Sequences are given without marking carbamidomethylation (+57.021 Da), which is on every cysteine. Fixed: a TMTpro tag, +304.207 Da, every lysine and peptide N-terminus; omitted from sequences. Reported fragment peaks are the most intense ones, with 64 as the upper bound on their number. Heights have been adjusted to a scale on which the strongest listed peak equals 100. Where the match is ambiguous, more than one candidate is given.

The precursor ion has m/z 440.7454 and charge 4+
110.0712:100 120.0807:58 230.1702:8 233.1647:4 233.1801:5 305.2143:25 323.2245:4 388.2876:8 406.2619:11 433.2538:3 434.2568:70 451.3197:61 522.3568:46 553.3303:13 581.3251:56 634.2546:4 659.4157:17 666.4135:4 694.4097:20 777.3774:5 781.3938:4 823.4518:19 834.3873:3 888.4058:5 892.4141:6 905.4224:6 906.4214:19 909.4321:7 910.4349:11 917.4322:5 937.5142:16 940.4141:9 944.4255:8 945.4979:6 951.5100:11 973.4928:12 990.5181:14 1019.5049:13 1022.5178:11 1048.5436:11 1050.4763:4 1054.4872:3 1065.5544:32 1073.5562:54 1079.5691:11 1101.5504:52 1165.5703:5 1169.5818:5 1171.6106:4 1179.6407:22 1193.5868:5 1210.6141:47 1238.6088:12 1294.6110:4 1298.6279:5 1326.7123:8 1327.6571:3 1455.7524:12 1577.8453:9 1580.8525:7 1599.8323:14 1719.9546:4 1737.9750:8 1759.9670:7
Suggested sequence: unknown
Neutral mass: 1758.952 Da

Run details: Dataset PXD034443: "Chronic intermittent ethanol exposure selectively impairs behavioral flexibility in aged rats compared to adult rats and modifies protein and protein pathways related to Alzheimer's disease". Species sampled: Rattus norvegicus. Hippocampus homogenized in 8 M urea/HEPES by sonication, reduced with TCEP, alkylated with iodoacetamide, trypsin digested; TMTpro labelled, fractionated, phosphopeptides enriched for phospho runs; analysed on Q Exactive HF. Sample conditions: material: hippocampus; time: aged (70 weeks old at start); tmt mix: ethanol gavage and water gavage rats; fraction: 22. The proteins were cleaved with trypsin. Measurements were performed with Q Exactive HF as the instrument.